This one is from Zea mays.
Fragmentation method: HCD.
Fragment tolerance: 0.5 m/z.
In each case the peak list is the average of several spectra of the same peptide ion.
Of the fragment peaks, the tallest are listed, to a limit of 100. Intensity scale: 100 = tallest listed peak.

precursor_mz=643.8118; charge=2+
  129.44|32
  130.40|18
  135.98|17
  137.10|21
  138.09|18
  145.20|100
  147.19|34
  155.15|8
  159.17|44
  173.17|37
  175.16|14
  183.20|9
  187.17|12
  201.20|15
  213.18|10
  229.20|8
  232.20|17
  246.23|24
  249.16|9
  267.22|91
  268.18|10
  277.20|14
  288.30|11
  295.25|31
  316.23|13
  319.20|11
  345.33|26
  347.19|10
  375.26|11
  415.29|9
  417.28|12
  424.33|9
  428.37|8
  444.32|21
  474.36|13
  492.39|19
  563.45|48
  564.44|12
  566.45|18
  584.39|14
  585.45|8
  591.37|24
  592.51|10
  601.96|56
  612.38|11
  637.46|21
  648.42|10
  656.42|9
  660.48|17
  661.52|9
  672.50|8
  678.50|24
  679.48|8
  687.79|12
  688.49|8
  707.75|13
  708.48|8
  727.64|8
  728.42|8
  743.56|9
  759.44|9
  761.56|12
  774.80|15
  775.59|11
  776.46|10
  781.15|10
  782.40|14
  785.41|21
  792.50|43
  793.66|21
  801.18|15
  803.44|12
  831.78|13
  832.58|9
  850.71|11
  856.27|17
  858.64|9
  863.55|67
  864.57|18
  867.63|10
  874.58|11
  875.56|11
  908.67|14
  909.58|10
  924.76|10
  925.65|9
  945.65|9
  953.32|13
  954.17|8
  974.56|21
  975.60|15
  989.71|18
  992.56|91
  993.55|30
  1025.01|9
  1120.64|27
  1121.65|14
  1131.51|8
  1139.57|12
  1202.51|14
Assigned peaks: 175.16 [y1]; 232.20 [y2]; 345.33 [y3]; 492.39 [y4]; 563.45 [y5]; 678.50 [y6]; 792.50 [y7]; 863.55 [y8]; 992.56 [y9]; 1139.57 [y10]; 295.25 [b2]; 424.33 [b3]; 474.36 [y4-H2O]; 660.48 [y6-H2O]; 974.56 [y9-H2O]; 277.20 [b2-H2O]; 591.37 [b5-H2O]; 267.22 [a2]; 564.44 [y5 isotope]; 592.51 [b5-H2O isotope]; 661.52 [y6-H2O isotope]; 679.48 [y6 isotope]; 793.66 [y7 isotope]; 864.57 [y8 isotope]; 975.60 [y9-H2O isotope]; 993.55 [y9 isotope]
Assignment: FFEANDAFLGR (confident, 99%)
Mods: none; Molecular formula: C60H83N15O17; Calculated mass: 1285.6091 Da; Explained intensity: 38%; Bond coverage: 10 of 10